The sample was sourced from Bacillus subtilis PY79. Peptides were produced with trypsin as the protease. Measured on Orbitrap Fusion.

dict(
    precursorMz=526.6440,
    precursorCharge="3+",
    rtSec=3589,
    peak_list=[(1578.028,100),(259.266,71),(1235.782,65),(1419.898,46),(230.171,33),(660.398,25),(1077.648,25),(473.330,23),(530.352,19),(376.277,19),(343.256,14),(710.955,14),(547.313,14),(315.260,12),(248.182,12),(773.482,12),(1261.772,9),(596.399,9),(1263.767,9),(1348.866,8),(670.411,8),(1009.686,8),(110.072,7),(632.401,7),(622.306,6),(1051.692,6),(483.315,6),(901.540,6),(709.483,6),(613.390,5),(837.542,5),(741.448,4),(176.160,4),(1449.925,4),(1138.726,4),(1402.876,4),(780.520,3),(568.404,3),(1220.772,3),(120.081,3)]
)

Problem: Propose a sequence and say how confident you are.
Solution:
- [+229.1629]-M[+15.9949]IGILAGM[+15.9949]GPK[+229.1629] [near certain, 98%]

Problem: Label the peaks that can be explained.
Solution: 376.277 -> y1, 473.330 -> y2, 530.352 -> y3, 547.313 -> b3, 660.398 -> b4, 773.482 -> b5, 901.540 -> b7, 613.390 -> y4-CH4SO, 670.411 -> y5-CH4SO, 741.448 -> y6-CH4SO, 483.315 -> b3-CH4SO, 596.399 -> b4-CH4SO, 709.483 -> b5-CH4SO, 780.520 -> b6-CH4SO, 837.542 -> b7-CH4SO, 632.401 -> a4, 230.171 -> whole tag

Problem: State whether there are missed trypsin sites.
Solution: The peptide contains none.

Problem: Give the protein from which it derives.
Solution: Broad specificity amino-acid racemase RacX (racX, P32960), residues 1 to 11.